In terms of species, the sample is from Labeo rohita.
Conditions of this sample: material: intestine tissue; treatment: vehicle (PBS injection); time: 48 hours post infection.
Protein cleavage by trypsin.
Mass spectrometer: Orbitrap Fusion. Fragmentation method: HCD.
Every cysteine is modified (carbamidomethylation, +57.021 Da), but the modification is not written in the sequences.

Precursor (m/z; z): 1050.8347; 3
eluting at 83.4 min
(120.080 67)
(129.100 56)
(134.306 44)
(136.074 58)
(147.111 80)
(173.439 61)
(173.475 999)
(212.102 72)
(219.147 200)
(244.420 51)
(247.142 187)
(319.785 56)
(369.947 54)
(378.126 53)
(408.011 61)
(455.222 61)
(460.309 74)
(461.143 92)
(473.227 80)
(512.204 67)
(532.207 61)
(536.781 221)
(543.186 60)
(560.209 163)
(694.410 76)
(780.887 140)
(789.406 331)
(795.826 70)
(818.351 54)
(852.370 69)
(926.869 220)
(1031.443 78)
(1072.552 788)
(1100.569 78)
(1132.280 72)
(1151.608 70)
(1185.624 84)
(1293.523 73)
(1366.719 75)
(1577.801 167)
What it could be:
1. CDANVISDKEEDVDFDIIPNANDTITVK, high
Monoisotopic mass: 3149.4711 Da; Explained intensity: 39%; Bond coverage: 7 of 27; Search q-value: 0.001; Neutral mass: 3149.482 Da; Stretches of unproven order: C1-N4, I6-D14, F15-D16, P19-T24, I25-V27
Fragment matches:
Imm-F	120.080
y1-H2O	129.100
y1	147.111
DFD internal	378.126
y4	460.309
b4	461.143
PNAND internal	512.204
y10 2+	536.781
b5-NH3	543.186
b5	560.209
b14 2+	795.826
b16 2+	926.869
b18-NH3 2+	1031.443
y10	1072.552